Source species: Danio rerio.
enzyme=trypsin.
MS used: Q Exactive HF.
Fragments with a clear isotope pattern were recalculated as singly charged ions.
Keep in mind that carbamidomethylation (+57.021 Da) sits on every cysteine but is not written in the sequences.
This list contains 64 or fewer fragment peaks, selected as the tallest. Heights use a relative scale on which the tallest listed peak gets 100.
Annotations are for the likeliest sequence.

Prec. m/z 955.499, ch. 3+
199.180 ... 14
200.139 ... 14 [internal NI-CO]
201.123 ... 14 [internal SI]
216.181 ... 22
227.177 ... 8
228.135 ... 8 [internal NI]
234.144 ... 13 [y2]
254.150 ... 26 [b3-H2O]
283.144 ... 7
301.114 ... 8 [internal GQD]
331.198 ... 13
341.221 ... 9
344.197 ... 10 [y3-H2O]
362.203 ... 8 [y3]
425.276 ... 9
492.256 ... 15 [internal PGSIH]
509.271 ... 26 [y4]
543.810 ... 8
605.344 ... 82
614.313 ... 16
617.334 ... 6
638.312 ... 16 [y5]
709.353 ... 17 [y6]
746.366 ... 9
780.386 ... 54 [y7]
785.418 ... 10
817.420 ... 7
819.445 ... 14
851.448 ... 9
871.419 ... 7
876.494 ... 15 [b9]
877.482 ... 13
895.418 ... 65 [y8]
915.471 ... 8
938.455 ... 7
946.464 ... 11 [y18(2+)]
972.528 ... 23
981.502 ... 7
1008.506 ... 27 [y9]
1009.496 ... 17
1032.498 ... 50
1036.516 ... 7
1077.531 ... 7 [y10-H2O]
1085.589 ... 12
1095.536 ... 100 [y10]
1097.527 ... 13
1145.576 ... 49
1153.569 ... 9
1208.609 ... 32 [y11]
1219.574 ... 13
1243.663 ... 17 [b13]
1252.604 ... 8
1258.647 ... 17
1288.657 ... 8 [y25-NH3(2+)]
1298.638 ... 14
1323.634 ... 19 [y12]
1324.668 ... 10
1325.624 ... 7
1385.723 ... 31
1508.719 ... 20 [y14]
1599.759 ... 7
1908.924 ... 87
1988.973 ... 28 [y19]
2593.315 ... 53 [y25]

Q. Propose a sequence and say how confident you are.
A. GTIPGSIHIPVGNIGQDLSLDAAEFQSK
Est. probability: 99%

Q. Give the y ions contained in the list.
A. y2, y3, y4, y5, y6, y7, y8, y9, y10, y11, y12, y14, y18, y19 and y25.